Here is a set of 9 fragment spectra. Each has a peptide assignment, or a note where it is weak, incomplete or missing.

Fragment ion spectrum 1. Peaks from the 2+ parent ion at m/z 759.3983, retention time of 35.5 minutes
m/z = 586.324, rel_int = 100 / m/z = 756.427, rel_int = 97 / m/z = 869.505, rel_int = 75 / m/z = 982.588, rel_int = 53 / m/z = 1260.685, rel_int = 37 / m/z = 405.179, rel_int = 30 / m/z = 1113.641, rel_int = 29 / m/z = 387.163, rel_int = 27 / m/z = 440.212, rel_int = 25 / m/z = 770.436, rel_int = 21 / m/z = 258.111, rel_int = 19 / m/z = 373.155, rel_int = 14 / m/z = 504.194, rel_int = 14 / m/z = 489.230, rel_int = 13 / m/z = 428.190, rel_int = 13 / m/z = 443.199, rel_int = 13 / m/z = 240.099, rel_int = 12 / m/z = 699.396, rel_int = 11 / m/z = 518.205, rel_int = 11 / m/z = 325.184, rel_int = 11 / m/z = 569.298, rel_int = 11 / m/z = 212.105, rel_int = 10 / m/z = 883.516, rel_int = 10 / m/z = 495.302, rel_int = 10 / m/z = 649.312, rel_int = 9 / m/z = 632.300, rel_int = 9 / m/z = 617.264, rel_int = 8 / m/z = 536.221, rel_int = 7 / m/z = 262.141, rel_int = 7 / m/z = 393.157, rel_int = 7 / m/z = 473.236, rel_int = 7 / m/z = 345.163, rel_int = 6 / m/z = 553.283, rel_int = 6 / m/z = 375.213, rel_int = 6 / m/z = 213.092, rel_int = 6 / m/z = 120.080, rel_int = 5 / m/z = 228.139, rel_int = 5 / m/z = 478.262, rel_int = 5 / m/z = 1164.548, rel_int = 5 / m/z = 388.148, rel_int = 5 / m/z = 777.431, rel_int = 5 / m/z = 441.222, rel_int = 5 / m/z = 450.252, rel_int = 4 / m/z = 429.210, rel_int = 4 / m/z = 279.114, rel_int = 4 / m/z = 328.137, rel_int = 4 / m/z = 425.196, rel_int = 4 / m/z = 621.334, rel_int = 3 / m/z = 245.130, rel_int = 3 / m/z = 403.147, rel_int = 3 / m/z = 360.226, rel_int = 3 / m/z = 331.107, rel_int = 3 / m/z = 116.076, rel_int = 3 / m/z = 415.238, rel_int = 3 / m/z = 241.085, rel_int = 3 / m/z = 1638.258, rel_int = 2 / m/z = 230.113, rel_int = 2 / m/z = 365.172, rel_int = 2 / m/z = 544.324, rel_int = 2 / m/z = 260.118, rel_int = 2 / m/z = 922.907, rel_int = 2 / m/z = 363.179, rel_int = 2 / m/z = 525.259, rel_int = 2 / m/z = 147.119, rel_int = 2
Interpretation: E[Methyl]NFMLIGLPNLDK
Probability: 90%
Other contenders: none
Modifications: methylation on E1 | Explained intensity: 67% | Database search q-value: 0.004 | Observed mass: 1516.782 Da
Peaks accounted for: 586.324: y5 | 756.427: y7 | 869.505: y8 | 982.588: y9 | 1260.685: y11 | 405.179: b3 | 1113.641: y10 | 387.163: b3-H2O | 258.111: b2 | 240.099: b2-H2O | 699.396: y6 | 518.205: b4-H2O | 569.298: y5-NH3 | 212.105: int. PN | 649.312: b5 | 536.221: b4 | 262.141: y2 | 120.080: Imm-F | 388.148: b3-NH3 | 415.238: int. MLIG | 241.085: b2-NH3 | 230.113: a2

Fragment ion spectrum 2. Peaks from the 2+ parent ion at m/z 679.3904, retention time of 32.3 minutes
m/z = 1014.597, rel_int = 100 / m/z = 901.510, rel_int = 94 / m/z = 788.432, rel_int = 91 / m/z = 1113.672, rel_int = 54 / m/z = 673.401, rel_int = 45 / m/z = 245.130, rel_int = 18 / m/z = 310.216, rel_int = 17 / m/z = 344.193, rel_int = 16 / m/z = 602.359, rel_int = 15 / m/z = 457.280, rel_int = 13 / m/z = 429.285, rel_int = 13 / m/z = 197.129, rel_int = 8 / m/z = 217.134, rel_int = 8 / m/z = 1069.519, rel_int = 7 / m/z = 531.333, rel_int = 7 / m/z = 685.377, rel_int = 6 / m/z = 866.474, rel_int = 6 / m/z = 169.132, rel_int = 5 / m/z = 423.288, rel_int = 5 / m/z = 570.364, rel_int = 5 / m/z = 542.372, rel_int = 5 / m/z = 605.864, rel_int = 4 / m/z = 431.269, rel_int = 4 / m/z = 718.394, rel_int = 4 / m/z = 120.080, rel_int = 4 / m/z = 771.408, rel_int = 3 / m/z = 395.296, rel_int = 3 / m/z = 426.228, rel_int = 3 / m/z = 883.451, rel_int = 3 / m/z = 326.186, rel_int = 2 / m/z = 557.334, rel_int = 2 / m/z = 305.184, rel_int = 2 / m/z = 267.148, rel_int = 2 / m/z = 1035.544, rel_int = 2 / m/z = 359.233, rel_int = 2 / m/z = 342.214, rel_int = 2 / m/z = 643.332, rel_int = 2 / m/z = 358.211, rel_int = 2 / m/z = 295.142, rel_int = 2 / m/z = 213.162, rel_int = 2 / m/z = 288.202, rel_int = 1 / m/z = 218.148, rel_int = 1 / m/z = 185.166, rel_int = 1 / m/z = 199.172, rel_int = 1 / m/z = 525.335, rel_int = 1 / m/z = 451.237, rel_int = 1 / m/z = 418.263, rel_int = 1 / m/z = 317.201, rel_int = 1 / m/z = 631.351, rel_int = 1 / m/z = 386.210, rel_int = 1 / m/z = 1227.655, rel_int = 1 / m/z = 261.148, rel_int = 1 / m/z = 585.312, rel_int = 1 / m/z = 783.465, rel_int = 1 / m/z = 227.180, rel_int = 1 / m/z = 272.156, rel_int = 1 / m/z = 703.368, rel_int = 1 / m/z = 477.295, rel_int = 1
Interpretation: FPVLIDAATAAVR[Methyl]
Probability: 85%
Other contenders: something else, probability 15%
Modifications: methylation on R13 | Explained intensity: 87% | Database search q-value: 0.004 | Observed mass: 1356.766 Da
Peaks accounted for: 1014.597: y10 | 901.510: y9 | 788.432: y8 | 1113.672: y11 | 673.401: y7 | 245.130: b2 | 310.216: int. PVL | 344.193: b3 | 602.359: y6 | 457.280: b4 | 429.285: a4 | 197.129: int. PV | 217.134: a2 | 531.333: y5 | 570.364: b5 | 542.372: a5 | 605.864: y12²⁺ | 120.080: Imm-F | 771.408: y8-NH3 | 326.186: b3-H2O | 557.334: y11²⁺ | 342.214: y3-NH3 | 213.162: int. VL | 288.202: y2 | 185.166: int. VL-CO | 386.210: y8-NH3²⁺

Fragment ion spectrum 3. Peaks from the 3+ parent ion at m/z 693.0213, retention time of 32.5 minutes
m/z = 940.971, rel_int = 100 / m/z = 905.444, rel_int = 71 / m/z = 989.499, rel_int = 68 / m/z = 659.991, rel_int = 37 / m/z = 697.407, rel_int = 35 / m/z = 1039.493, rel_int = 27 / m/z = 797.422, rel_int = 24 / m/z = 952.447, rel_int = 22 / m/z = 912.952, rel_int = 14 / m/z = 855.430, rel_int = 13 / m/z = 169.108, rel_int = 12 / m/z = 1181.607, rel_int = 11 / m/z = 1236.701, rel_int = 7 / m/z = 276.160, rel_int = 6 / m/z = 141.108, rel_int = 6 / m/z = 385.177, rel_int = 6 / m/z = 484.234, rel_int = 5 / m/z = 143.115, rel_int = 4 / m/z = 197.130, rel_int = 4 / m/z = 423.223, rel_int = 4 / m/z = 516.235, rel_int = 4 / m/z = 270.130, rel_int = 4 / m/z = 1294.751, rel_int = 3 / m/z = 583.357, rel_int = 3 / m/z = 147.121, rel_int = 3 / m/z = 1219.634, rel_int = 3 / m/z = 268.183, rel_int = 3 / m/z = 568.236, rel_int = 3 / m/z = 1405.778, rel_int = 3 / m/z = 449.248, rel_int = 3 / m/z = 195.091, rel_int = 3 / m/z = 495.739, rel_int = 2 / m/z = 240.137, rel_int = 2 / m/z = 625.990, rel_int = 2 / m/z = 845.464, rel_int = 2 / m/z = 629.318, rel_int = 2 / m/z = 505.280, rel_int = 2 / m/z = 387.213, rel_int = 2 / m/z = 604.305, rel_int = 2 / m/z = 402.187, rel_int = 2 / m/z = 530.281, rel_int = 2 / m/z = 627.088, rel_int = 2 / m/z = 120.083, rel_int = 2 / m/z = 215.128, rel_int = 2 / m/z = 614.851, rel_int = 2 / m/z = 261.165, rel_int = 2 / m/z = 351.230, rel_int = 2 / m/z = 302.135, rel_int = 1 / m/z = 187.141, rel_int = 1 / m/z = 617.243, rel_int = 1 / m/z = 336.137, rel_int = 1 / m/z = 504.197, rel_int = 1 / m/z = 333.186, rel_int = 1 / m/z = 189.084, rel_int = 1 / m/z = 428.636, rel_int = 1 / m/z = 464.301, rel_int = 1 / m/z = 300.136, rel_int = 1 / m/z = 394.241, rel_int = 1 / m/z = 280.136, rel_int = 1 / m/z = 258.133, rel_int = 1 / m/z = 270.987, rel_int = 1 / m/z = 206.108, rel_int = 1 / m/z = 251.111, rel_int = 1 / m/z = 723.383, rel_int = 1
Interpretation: VPATDVEALK[Methyl]SPLMGMFEK
Probability: 80%
Other contenders: VPATDVE[Methyl]ALKSPLMGMFEK, probability 10%
Too few site-determining ions to place the modification firmly.
Observed mass: 2076.042 Da
Peaks accounted for, taking the likeliest candidate: 940.971: y17²⁺ | 905.444: y16²⁺ | 989.499: y18²⁺ | 1039.493: y9 | 797.422: y14²⁺ | 952.447: y8 | 1181.607: y10 | 276.160: y2 | 484.234: b5 | 197.130: b2 | 423.223: y3 | 120.083: Imm-F | 336.137: int. GMF

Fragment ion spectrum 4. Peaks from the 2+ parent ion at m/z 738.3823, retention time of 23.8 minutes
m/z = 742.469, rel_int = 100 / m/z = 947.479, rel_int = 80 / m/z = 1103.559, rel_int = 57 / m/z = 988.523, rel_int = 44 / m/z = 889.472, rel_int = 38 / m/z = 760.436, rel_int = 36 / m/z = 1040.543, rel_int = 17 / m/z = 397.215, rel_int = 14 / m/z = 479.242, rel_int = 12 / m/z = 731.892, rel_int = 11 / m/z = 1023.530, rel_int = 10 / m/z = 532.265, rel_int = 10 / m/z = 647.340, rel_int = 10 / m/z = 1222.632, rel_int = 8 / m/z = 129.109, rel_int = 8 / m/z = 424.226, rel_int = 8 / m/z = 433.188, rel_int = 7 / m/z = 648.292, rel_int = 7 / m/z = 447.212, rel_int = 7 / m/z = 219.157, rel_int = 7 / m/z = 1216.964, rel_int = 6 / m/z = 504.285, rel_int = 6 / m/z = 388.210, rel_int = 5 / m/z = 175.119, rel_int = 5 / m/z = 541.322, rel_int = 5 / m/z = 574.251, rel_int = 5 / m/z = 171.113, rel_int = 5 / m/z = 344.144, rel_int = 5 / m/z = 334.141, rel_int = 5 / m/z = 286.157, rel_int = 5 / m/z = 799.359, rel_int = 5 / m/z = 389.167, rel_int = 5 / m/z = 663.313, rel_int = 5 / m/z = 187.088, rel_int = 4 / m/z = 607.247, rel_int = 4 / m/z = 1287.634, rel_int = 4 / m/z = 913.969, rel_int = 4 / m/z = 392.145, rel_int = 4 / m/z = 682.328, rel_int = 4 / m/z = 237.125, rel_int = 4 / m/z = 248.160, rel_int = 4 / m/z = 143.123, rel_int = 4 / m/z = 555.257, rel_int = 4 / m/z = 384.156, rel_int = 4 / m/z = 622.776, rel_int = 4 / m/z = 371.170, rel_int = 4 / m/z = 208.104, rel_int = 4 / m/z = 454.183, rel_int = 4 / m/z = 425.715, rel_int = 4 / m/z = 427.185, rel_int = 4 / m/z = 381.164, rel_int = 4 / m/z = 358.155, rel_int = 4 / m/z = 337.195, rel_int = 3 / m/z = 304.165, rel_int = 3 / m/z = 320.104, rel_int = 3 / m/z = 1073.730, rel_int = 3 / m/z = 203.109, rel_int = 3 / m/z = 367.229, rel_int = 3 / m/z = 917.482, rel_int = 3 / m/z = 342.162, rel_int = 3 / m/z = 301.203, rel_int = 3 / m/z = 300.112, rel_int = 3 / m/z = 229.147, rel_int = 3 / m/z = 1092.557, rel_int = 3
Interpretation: VATTDVELTVE[Methyl]ER
Probability: 75%
Other contenders: VATTDVELTVEE[Methyl]R, probability 10%; something else, probability 15%
Too few site-determining ions to place the modification firmly.
Observed mass: 1474.750 Da
Peaks accounted for, taking the likeliest candidate: 1103.559: y9 | 988.523: y8 | 889.472: y7 | 647.340: y5 | 447.212: y3 | 175.119: y1 | 171.113: b2 | 344.144: int. DVE | 286.157: y2-H2O | 389.167: int. ATTD | 1287.634: y11-H2O | 304.165: y2

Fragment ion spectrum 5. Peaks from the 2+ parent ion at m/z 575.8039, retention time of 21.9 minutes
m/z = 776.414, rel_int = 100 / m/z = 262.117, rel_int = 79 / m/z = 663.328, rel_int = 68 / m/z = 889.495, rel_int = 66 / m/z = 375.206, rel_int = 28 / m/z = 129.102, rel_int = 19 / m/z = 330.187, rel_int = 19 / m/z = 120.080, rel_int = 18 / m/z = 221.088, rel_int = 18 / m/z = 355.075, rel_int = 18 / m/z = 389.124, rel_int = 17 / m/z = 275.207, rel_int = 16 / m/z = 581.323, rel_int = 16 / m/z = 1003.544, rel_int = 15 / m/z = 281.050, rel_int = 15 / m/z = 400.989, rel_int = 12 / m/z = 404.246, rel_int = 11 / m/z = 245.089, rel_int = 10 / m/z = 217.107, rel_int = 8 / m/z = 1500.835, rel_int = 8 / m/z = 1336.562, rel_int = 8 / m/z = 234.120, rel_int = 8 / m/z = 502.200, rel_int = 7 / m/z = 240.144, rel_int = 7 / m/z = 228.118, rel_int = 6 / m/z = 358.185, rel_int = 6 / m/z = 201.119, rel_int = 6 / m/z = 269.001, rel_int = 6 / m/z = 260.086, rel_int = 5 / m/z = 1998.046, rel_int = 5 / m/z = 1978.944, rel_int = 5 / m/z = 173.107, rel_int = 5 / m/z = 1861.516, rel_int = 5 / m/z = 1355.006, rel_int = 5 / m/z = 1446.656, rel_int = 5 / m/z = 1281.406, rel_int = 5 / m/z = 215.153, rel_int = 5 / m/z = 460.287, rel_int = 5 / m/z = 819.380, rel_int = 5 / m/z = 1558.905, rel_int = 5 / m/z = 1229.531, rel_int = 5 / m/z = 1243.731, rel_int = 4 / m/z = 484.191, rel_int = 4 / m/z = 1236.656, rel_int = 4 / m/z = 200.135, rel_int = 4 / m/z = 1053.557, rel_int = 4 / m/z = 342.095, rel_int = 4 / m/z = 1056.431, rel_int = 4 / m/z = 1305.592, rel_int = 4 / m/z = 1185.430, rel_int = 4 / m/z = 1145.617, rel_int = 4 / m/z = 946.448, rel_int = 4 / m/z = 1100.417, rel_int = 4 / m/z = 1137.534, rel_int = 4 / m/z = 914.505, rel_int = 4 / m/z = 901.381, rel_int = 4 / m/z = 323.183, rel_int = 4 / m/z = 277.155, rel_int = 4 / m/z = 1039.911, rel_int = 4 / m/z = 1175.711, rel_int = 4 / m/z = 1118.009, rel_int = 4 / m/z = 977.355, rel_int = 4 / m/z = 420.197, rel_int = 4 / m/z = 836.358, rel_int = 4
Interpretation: not identified
Observed mass: 1149.593 Da

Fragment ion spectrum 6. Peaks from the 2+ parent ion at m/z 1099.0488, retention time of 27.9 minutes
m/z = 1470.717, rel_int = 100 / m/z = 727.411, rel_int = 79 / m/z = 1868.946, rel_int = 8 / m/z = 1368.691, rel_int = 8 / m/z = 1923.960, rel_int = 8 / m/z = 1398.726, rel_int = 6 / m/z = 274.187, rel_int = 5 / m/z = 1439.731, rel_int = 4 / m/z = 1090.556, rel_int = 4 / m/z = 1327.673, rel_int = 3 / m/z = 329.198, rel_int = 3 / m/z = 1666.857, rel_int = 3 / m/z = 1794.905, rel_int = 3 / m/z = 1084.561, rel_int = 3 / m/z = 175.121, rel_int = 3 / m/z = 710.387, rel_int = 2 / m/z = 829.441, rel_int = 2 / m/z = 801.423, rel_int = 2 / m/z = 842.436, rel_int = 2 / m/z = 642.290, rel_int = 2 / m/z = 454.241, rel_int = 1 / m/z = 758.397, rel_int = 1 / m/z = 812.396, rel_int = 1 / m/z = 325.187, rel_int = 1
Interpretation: not identified
Observed mass: 2196.083 Da

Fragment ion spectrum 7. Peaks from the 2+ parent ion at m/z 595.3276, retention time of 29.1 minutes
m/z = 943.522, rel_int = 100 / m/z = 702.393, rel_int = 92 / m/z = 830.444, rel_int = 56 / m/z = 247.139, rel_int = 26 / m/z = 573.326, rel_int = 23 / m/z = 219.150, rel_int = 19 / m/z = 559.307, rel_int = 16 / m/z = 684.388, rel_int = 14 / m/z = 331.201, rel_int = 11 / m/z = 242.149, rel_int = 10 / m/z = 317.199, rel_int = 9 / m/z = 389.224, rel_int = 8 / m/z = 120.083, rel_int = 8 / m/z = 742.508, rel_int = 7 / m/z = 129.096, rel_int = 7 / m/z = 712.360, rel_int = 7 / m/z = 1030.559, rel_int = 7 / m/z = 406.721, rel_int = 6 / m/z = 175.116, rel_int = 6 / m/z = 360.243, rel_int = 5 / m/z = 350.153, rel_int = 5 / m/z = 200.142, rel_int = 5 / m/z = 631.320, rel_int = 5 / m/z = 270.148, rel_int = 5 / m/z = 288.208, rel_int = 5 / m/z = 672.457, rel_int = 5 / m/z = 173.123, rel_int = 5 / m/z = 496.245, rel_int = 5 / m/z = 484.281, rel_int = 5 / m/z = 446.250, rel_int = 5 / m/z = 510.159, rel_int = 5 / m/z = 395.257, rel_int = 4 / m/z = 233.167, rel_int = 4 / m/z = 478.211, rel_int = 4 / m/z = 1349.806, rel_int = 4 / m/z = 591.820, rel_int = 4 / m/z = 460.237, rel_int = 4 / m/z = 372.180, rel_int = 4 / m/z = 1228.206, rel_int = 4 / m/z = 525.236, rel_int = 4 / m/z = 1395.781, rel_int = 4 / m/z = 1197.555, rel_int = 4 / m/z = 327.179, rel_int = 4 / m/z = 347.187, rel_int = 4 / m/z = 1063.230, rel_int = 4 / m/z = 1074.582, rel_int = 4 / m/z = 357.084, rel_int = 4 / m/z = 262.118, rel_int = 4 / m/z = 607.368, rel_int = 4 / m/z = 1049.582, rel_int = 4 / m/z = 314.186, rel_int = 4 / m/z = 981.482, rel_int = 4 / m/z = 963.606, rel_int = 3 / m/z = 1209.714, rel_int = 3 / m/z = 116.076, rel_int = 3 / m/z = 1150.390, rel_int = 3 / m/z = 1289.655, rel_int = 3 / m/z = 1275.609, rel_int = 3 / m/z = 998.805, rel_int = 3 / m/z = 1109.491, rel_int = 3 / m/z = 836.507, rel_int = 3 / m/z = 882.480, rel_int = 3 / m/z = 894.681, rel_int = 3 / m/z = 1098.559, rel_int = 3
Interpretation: VFLQELE[Methyl]AAR
Probability: 35%
Other contenders: VFLQE[Methyl]LEAAR, probability 20%; something else, probability 45%
Too few site-determining ions to place the modification firmly.
Observed mass: 1188.641 Da
Peaks accounted for, taking the likeliest candidate: 943.522: y8 | 830.444: y7 | 247.139: b2 | 573.326: y5 | 219.150: a2 | 242.149: int. LQ | 317.199: y3 | 120.083: Imm-F | 406.721: y7-H2O²⁺ | 175.116: y1

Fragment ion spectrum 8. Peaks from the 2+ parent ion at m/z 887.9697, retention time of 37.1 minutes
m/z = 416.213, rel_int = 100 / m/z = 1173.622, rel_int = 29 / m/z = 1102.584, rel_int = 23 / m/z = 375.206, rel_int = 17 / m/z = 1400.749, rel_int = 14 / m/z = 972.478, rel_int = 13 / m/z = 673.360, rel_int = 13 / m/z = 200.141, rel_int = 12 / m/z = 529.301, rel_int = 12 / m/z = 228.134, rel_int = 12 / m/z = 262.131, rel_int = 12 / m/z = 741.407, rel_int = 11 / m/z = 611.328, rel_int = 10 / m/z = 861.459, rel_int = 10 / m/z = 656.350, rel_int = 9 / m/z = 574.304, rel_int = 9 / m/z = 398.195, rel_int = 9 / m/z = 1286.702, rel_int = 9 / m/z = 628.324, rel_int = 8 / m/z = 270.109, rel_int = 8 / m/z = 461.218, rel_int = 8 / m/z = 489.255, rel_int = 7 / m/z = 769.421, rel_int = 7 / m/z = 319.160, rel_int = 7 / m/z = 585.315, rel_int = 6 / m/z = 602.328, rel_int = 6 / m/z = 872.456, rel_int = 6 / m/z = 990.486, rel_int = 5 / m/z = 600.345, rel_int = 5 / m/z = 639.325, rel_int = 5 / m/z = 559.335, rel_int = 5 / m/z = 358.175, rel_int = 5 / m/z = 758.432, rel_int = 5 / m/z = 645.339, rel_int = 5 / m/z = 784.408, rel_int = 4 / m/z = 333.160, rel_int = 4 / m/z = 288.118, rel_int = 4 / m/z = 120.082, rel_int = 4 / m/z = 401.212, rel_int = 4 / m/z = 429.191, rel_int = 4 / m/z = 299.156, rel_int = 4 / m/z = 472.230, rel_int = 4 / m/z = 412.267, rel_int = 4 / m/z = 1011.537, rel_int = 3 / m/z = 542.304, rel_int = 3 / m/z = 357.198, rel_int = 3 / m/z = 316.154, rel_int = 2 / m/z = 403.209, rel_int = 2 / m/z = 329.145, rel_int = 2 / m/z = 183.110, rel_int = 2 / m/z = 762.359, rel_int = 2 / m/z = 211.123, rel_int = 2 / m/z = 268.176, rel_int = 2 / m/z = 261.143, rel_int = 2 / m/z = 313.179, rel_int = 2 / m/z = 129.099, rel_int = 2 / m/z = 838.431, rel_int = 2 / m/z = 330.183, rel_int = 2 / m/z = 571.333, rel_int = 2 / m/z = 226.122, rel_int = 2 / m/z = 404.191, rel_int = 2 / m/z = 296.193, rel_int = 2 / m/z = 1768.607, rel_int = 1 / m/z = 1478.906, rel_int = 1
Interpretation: no confident match
Observed mass: 1773.925 Da

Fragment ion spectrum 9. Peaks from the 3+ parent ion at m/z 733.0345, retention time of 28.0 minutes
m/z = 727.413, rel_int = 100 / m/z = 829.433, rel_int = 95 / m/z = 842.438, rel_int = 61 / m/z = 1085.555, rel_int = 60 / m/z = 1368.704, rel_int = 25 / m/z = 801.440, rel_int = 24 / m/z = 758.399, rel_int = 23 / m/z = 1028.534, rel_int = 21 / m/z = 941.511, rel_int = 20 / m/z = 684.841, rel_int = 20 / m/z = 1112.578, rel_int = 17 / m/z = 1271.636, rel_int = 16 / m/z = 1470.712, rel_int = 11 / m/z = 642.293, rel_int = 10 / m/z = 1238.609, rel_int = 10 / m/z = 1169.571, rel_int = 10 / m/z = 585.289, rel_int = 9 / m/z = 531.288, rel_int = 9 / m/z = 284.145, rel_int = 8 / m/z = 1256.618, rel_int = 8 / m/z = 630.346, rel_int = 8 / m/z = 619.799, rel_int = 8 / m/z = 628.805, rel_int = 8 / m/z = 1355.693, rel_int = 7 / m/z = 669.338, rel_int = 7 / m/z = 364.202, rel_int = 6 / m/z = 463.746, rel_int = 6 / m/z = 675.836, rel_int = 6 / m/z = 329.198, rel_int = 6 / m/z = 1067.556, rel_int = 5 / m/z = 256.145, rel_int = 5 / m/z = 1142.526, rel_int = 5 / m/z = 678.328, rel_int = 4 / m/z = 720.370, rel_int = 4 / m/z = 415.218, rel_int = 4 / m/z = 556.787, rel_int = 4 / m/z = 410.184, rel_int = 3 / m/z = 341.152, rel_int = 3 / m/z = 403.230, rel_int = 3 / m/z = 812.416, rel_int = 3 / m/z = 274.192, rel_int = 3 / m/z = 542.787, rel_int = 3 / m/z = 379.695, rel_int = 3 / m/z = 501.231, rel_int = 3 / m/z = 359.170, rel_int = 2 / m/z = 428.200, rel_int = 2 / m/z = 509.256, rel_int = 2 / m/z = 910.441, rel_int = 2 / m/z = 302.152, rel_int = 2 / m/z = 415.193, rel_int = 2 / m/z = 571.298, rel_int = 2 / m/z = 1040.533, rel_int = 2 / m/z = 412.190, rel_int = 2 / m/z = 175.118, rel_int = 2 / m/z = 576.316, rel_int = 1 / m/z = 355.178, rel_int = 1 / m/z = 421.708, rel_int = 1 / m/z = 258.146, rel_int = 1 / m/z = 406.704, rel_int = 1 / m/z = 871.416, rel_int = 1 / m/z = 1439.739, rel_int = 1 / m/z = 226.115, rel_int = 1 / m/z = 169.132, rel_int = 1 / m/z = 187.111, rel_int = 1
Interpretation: unidentified
Observed mass: 2196.082 Da

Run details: Protease used: trypsin.